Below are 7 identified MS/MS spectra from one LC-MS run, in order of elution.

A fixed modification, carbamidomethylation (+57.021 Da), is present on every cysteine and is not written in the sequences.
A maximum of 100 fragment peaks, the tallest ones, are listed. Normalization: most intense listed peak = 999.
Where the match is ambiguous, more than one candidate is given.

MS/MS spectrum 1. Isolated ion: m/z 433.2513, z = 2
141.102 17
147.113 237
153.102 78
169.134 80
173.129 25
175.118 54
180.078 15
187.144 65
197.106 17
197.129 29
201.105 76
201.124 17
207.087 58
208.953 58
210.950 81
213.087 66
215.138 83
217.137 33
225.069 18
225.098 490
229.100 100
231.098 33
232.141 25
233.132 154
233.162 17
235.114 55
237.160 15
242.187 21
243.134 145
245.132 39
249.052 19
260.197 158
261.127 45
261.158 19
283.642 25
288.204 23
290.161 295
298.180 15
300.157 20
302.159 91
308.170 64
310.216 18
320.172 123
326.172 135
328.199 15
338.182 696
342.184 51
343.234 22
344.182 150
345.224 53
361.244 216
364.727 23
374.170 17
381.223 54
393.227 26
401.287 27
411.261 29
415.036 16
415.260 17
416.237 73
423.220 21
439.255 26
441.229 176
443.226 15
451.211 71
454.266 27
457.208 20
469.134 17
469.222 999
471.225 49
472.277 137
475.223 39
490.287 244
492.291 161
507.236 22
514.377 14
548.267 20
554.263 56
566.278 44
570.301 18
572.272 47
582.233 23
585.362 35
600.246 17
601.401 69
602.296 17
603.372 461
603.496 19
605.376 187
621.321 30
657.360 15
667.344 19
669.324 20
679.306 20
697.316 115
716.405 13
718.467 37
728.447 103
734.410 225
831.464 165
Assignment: M(ox)LLFLGR, 0.90
Molecular formula: C40H68N10O9S
Explained intensity: 9%
Bond coverage: 6 of 6
Protein: Protein Z-dependent protease inhibitor (Serpina10, Q8R121)
Location: 435-441
Fragment assignments:
m/z 175.118: y1
m/z 197.129: b2-CH4SO
m/z 232.141: y2
m/z 233.132: a2
m/z 261.127: b2
m/z 328.199: y3-NH3
m/z 345.224: y3
m/z 492.291: y4
m/z 605.376: y5
m/z 718.467: y6
Another precursor seems to contribute: HSLMPMLETLK [z=3] - y1 147.113, b2 225.098, y2 260.197, b3 338.182, y3 361.244, b4 469.222, y4 490.287, b5 566.278, y5 603.372, b6 697.316, y6 734.410, y7 831.464

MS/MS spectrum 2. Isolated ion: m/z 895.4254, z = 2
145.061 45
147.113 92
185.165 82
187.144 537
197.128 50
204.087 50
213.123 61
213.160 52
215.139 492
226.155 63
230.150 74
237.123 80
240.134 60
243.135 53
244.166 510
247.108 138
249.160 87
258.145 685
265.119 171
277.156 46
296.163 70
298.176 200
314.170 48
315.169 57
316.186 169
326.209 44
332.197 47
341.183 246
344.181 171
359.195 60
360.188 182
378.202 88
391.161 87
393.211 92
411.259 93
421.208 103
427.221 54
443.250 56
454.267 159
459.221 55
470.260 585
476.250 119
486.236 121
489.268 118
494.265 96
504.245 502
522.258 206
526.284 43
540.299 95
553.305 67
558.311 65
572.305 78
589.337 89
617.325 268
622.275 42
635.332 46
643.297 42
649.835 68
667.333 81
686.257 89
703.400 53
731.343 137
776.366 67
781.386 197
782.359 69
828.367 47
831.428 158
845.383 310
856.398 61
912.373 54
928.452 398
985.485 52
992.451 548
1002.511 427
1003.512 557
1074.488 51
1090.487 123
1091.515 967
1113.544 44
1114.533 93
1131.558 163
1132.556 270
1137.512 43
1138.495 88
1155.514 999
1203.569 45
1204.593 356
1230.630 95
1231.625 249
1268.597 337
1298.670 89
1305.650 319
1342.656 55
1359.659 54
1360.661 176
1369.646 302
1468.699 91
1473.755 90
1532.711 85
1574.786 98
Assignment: SGIYTIYFNNM(ox)PEPK, 0.99
Molecular formula: C82H120N18O25S
Explained intensity: 51%
Bond coverage: 11 of 14
Fragment assignments:
m/z 145.061: b2
m/z 147.113: y1
m/z 226.155: y2-H2O
m/z 230.150: a3
m/z 240.134: b3-H2O
m/z 244.166: y2
m/z 258.145: b3
m/z 378.202: int. IYT
m/z 393.211: a4
m/z 421.208: b4
m/z 470.260: y4
m/z 494.265: a5
m/z 504.245: b5-H2O
m/z 522.258: b5
m/z 617.325: b6-H2O
m/z 731.343: y6
m/z 781.386: y7-CH4SO
m/z 845.383: y7
m/z 928.452: y8-CH4SO
m/z 992.451: y8
m/z 1091.515: y9-CH4SO
m/z 1137.512: y9-H2O
m/z 1138.495: y9-NH3
m/z 1155.514: y9
m/z 1204.593: y10-CH4SO
m/z 1268.597: y10
m/z 1305.650: y11-CH4SO
m/z 1369.646: y11
m/z 1532.711: y12
Another precursor seems to contribute: TITLEVEPSDTIENVK [z=2] - b2 215.139, b3 316.186, y4 489.268, b5 558.311, y6 703.400, y9 1002.511, y10 1131.558, y12 1359.659

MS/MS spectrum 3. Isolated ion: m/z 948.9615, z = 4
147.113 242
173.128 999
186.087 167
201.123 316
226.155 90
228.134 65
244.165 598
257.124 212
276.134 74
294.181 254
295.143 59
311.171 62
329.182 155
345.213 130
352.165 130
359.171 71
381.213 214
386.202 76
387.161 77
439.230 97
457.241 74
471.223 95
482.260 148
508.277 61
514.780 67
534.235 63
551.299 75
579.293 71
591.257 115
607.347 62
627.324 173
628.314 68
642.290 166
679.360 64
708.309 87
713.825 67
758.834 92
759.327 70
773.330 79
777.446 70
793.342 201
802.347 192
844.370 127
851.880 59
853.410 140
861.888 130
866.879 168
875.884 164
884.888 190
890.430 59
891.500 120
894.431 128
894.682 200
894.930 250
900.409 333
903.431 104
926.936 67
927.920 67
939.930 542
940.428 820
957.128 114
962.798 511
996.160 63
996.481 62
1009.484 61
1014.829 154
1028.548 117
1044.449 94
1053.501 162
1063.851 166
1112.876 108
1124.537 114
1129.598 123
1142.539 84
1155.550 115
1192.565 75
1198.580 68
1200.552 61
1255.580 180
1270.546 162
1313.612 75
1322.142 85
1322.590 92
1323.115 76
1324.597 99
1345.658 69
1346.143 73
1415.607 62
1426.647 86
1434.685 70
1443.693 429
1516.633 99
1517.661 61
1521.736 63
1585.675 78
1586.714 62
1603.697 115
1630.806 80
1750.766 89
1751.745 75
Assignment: TVQGAFFGVPVYKDHENCISGEDITHNGIVYTPK, 0.99
Molecular formula: C170H254N44O53S
Explained intensity: 42%
Bond coverage: 20 of 33
Protein: Pregnancy zone protein (Pzp, Q61838)
Location: 625-658
Fragment assignments:
m/z 147.113: y1
m/z 173.128: a2
m/z 201.123: b2
m/z 226.155: y2-H2O
m/z 244.165: y2
m/z 257.124: int. QGA
m/z 276.134: int. GAF
m/z 311.171: b3-H2O
m/z 329.182: b3
m/z 345.213: y3
m/z 352.165: int. FFG
m/z 386.202: b4
m/z 439.230: b5-H2O
m/z 457.241: b5
m/z 508.277: y4
m/z 514.780: y9²⁺
m/z 607.347: y5
m/z 679.360: y12²⁺
m/z 777.446: y7
m/z 890.430: b9-NH3
m/z 891.500: y8
m/z 962.798: y25³⁺
m/z 1009.484: y18²⁺
m/z 1014.829: y27³⁺
m/z 1028.548: y9
m/z 1063.851: y28³⁺
m/z 1112.876: y29³⁺
m/z 1129.598: y10
m/z 1142.539: y20²⁺
m/z 1155.550: y31³⁺
m/z 1255.580: y22-NH3²⁺
m/z 1434.685: y25-H2O²⁺
m/z 1443.693: y25²⁺
m/z 1521.736: y27²⁺
m/z 1630.806: y15

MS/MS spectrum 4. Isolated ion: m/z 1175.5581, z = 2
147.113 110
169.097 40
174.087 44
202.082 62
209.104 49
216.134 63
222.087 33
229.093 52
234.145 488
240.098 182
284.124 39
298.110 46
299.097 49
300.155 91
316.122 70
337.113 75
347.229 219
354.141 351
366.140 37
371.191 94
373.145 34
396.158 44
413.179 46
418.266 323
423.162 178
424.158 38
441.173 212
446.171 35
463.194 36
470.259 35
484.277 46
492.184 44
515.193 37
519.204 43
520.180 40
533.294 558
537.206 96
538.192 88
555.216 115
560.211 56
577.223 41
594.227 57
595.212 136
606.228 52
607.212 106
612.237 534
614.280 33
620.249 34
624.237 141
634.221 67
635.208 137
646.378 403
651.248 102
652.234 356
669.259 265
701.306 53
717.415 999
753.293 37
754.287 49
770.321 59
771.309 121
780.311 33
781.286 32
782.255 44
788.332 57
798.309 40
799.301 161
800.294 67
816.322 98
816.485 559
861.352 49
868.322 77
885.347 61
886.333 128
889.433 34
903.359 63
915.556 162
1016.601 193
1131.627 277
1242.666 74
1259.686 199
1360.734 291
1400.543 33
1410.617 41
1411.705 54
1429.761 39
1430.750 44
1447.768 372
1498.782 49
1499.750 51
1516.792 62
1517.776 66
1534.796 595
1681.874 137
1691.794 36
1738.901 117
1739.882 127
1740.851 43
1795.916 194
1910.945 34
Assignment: (pyro)-QQNSNGGFSSTQDTVVALDALSK, 0.99
Molecular formula: C98H156N28O39
Explained intensity: 80%
Bond coverage: 21 of 22
Fragment assignments:
m/z 147.113: y1
m/z 174.087: int. NS-CO
m/z 202.082: int. NS
m/z 216.134: y2-H2O
m/z 222.087: b2-H2O
m/z 229.093: int. NGG
m/z 234.145: y2
m/z 240.098: b2
m/z 300.155: int. ALD
m/z 337.113: b3-NH3
m/z 347.229: y3
m/z 354.141: b3
m/z 371.191: int. ALDA
m/z 373.145: int. NSNG
m/z 413.179: a4
m/z 418.266: y4
m/z 423.162: b4-H2O
m/z 441.173: b4
m/z 533.294: y5
m/z 537.206: b5-H2O
m/z 538.192: b5-NH3
m/z 555.216: b5
m/z 594.227: b6-H2O
m/z 595.212: b6-NH3
m/z 612.237: b6
m/z 646.378: y6
m/z 651.248: b7-H2O
m/z 652.234: b7-NH3
m/z 669.259: b7
m/z 717.415: y7
m/z 788.332: a8
m/z 799.301: b8-NH3
m/z 816.322: b8
m/z 816.485: y8
m/z 885.347: b9-H2O
m/z 886.333: b9-NH3
m/z 903.359: b9
m/z 915.556: y9
m/z 1016.601: y10
m/z 1131.627: y11
m/z 1242.666: y12-NH3
m/z 1259.686: y12
m/z 1360.734: y13
m/z 1429.761: y14-H2O
m/z 1430.750: y14-NH3
m/z 1447.768: y14
m/z 1516.792: y15-H2O
m/z 1517.776: y15-NH3
m/z 1534.796: y15
m/z 1681.874: y16
m/z 1738.901: y17
m/z 1795.916: y18

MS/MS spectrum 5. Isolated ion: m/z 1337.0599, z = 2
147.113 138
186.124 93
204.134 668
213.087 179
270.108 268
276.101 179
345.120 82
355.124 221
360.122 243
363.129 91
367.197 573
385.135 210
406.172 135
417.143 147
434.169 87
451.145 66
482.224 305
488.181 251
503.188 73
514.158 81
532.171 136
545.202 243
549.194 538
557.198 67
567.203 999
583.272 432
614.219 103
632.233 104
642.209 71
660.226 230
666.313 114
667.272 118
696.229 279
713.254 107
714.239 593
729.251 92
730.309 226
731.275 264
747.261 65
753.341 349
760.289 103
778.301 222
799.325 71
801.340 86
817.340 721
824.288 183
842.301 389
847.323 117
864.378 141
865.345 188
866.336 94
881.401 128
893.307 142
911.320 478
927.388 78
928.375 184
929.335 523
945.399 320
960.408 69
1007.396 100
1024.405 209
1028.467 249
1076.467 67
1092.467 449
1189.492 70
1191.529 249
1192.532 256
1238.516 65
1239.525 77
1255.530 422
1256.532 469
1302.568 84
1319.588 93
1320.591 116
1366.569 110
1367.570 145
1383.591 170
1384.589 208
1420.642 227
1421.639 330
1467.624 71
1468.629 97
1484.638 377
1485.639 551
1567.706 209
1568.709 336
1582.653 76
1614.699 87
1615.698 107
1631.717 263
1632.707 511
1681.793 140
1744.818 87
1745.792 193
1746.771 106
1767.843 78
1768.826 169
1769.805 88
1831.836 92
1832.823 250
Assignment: (pyro)-QADGPDM(ox)QSLFTQYFQSM(ox)TDYGK, 0.99
Molecular formula: C116H165N27O42S2
Explained intensity: 79%
Bond coverage: 18 of 22
Protein: Apolipoprotein A-II (Apoa2, P09813)
Location: 24-46
Fragment assignments:
m/z 147.113: y1
m/z 186.124: y2-H2O
m/z 204.134: y2
m/z 213.087: int. PD
m/z 270.108: a3
m/z 276.101: int. M(ox)Q
m/z 355.124: b4
m/z 360.122: int. PDM(ox)
m/z 367.197: y3
m/z 385.135: int. DGPD
m/z 417.143: int. GPDM(ox)
m/z 434.169: b5-H2O
m/z 482.224: y4
m/z 488.181: int. PDM(ox)Q
m/z 549.194: b6-H2O
m/z 567.203: b6
m/z 583.272: y5
m/z 666.313: y6-CH4SO
m/z 696.229: b7-H2O
m/z 714.239: b7
m/z 730.309: y6
m/z 753.341: y7-CH4SO
m/z 778.301: b8-CH4SO
m/z 799.325: y7-H2O
m/z 817.340: y7
m/z 824.288: b8-H2O
m/z 842.301: b8
m/z 864.378: y14-NH3²⁺
m/z 881.401: y8-CH4SO
m/z 911.320: b9-H2O
m/z 927.388: y8-H2O
m/z 928.375: y8-NH3
m/z 929.335: b9
m/z 945.399: y8
m/z 1024.405: b10-H2O
m/z 1028.467: y9-CH4SO
m/z 1092.467: y9
m/z 1189.492: b11
m/z 1191.529: y10-CH4SO
m/z 1192.532: y10-CH4SO isotope
m/z 1238.516: y10-NH3
m/z 1239.525: y10-NH3 isotope
m/z 1255.530: y10
m/z 1256.532: y10 isotope
m/z 1319.588: y11-CH4SO
m/z 1320.591: y11-CH4SO isotope
m/z 1366.569: y11-NH3
m/z 1367.570: y11-NH3 isotope
m/z 1383.591: y11
m/z 1384.589: y11 isotope
m/z 1420.642: y12-CH4SO
m/z 1421.639: y12-CH4SO isotope
m/z 1467.624: y12-NH3
m/z 1468.629: y12-NH3 isotope
m/z 1484.638: y12
m/z 1485.639: y12 isotope
m/z 1567.706: y13-CH4SO
m/z 1568.709: y13-CH4SO isotope
m/z 1631.717: y13
m/z 1632.707: y13 isotope
m/z 1831.836: y15

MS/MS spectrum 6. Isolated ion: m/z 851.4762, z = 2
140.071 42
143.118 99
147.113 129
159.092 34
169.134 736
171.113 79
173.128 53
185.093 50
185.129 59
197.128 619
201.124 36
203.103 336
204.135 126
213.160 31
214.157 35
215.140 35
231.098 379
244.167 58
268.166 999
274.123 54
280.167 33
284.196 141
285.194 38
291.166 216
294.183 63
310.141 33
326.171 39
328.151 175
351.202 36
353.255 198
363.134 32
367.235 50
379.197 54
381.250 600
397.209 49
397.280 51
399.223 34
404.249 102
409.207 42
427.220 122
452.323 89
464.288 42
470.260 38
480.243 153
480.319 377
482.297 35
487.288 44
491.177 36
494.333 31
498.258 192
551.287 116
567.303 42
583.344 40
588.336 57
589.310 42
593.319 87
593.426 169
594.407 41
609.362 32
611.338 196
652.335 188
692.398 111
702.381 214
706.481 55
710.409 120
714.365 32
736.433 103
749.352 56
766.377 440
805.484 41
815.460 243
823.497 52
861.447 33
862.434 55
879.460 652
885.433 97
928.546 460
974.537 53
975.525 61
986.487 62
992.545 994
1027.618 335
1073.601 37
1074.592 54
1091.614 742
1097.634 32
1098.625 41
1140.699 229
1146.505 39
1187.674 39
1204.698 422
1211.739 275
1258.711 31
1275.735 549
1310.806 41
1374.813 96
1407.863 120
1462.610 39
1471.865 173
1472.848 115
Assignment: TEPVALVLLNTM(ox)LSGK, 0.99
Molecular formula: C75H132N18O24S
Explained intensity: 85%
Bond coverage: 14 of 15
Protein: Leukemia inhibitory factor receptor (Lifr, P42703)
Location: 177-192
Fragment assignments:
m/z 147.113: y1
m/z 169.134: int. PV-CO
m/z 173.128: int. LS-CO
m/z 185.129: int. AL
m/z 197.128: int. PV
m/z 201.124: int. LS
m/z 203.103: a2
m/z 204.135: y2
m/z 213.160: int. LV
m/z 231.098: b2
m/z 268.166: int. PVA
m/z 291.166: y3
m/z 310.141: b3-H2O
m/z 326.171: int. EPV
m/z 328.151: b3
m/z 363.134: int. NTM(ox)
m/z 381.250: int. PVAL
m/z 397.209: int. EPVA
m/z 397.280: int. ALVL
m/z 399.223: a4
m/z 404.249: y4
m/z 409.207: b4-H2O
m/z 427.220: b4
m/z 470.260: a5
m/z 480.243: b5-H2O
m/z 480.319: int. PVALV
m/z 487.288: y5-CH4SO
m/z 498.258: b5
m/z 551.287: y5
m/z 583.344: a6
m/z 588.336: y6-CH4SO
m/z 611.338: b6
m/z 652.335: y6
m/z 692.398: b7-H2O
m/z 702.381: y7-CH4SO
m/z 710.409: b7
m/z 736.433: y14²⁺
m/z 749.352: y7-NH3
m/z 766.377: y7
m/z 805.484: b8-H2O
m/z 815.460: y8-CH4SO
m/z 823.497: b8
m/z 861.447: y8-H2O
m/z 862.434: y8-NH3
m/z 879.460: y8
m/z 928.546: y9-CH4SO
m/z 974.537: y9-H2O
m/z 975.525: y9-NH3
m/z 992.545: y9
m/z 1027.618: y10-CH4SO
m/z 1073.601: y10-H2O
m/z 1074.592: y10-NH3
m/z 1091.614: y10
m/z 1140.699: y11-CH4SO
m/z 1187.674: y11-NH3
m/z 1204.698: y11
m/z 1211.739: y12-CH4SO
m/z 1258.711: y12-NH3
m/z 1275.735: y12
m/z 1310.806: y13-CH4SO
m/z 1374.813: y13
m/z 1407.863: y14-CH4SO
m/z 1471.865: y14
Another precursor seems to contribute: AVLTSQETLFGGSDCTGNFCLFK [z=3] - b2 171.113, b3 284.196, y2 294.183, y5 714.365, y7 885.433, y9 1146.505, y13 1462.610

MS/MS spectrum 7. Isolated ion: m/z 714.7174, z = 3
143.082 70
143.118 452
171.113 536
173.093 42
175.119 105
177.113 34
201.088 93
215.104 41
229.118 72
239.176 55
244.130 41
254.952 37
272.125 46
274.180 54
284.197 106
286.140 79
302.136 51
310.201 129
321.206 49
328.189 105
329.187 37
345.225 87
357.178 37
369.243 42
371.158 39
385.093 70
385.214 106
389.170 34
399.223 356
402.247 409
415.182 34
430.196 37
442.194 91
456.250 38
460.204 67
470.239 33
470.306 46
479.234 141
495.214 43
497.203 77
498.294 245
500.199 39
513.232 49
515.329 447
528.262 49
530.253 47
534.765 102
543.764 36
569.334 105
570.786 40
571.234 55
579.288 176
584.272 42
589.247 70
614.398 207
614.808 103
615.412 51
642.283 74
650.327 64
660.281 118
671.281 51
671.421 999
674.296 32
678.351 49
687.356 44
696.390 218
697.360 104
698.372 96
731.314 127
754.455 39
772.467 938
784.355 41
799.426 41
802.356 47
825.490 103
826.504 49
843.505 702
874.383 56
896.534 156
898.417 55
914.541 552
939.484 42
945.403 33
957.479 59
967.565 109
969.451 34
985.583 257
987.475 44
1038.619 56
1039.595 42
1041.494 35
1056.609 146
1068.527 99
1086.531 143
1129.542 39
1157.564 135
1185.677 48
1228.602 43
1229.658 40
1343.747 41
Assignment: AVLDVAETGTEAAAATGVIGGIR, 0.99
Molecular formula: C91H156N26O33
Explained intensity: 70%
Bond coverage: 19 of 22
Protein: Serine protease inhibitor A3K (Serpina3k, P07759)
Location: 361-383
Fragment assignments:
m/z 143.082: int. AA
m/z 143.118: a2
m/z 171.113: b2
m/z 173.093: int. AT
m/z 175.119: y1
m/z 201.088: int. AE
m/z 215.104: int. DV
m/z 229.118: int. LD
m/z 244.130: int. AAT
m/z 272.125: int. EAA
m/z 284.197: b3
m/z 286.140: int. DVA
m/z 302.136: int. AET
m/z 328.189: int. VLD
m/z 345.225: y3
m/z 399.223: b4
m/z 402.247: y4
m/z 415.182: int. DVAE
m/z 498.294: b5
m/z 515.329: y5
m/z 569.334: b6
m/z 614.398: y6
m/z 671.421: y7
m/z 698.372: b7
m/z 754.455: y8-H2O
m/z 772.467: y8
m/z 799.426: b8
m/z 825.490: y9-H2O
m/z 843.505: y9
m/z 896.534: y10-H2O
m/z 914.541: y10
m/z 939.484: b10-H2O
m/z 957.479: b10
m/z 967.565: y11-H2O
m/z 985.583: y11
m/z 1039.595: y12-NH3
m/z 1056.609: y12
m/z 1068.527: b11-H2O
m/z 1086.531: b11
m/z 1157.564: b12
m/z 1228.602: b13

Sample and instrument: Biological source: Mus musculus. Recorded for this sample: genotype: wild type; material: platelet releasate; treatment: thrombin 0.5 U/ml; time: 5 min; sex: male. Proteins were digested with trypsin. The peptide ions were fragmented by HCD; the mass spectrometer was Q Exactive HF.